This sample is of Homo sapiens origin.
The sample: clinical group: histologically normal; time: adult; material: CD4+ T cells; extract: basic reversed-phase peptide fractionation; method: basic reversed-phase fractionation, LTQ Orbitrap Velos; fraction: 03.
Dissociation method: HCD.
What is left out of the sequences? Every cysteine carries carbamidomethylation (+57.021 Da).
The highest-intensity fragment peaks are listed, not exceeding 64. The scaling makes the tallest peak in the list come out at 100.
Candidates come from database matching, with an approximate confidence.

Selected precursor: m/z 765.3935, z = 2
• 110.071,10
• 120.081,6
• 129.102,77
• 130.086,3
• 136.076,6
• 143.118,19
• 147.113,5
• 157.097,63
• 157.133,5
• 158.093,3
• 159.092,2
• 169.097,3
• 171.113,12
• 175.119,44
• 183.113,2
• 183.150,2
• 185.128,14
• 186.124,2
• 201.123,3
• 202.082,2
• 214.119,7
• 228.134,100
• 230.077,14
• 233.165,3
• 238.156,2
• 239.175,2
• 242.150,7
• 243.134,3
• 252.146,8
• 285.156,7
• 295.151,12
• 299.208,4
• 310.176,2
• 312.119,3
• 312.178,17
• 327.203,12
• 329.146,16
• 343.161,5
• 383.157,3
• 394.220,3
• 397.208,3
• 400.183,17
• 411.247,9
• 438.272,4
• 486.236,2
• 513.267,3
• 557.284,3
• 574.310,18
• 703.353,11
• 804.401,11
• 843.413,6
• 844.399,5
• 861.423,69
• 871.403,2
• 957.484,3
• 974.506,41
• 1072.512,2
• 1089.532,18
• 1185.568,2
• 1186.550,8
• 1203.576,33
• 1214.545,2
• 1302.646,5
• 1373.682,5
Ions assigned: 110.071 is H immonium, 129.102 is a1, 136.076 is Y immonium, 143.118 is int(AV-CO), 157.097 is b1, 158.093 is y1-NH3, 171.113 is int(AV), 175.119 is y1, 186.124 is int(VN-CO), 202.082 is int(ND-CO), 214.119 is int(VN), 228.134 is b2, 230.077 is int(ND), 285.156 is int(AVN), 295.151 is y2-NH3, 299.208 is a3, 312.178 is y2, 327.203 is b3, 329.146 is int(VND), 343.161 is int(NDL), 394.220 is y3-NH3, 400.183 is int(AVND), 411.247 is y3, 557.284 is y4-NH3, 574.310 is y4, 703.353 is y5, 804.401 is y6, 843.413 is y7-H2O, 844.399 is y7-NH3, 861.423 is y7, 957.484 is y8-NH3, 974.506 is y8, 1072.512 is y9-NH3, 1089.532 is y9, 1185.568 is y10-H2O, 1186.550 is y10-NH3, 1203.576 is y10, 1302.646 is y11, 1373.682 is y12
Proposed peptide: (carb)-IAVNDLGTEYVHR 99%
PTMs: carbamylation on the N-terminus
Calculated monoisotopic mass: 1528.7634 Da
Explained intensity: 88%
Bonds covered: 12 of 12
Organism: Homo sapiens
Observed mass: 1528.772 Da
Stretches of unproven order: none